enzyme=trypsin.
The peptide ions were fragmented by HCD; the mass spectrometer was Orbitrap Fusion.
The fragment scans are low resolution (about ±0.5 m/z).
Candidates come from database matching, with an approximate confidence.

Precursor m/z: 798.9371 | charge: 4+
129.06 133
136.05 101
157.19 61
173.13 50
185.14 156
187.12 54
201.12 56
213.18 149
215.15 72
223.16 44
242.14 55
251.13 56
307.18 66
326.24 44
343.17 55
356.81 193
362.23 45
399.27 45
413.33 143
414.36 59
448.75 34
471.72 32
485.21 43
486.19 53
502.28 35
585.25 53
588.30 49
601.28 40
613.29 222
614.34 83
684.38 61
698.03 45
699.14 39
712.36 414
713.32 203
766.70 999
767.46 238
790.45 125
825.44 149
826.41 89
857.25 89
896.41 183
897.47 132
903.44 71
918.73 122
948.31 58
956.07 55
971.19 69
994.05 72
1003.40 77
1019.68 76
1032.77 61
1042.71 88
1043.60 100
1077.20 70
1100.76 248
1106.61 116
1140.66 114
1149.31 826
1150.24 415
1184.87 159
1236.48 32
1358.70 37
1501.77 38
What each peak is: no assignments
Call: unassigned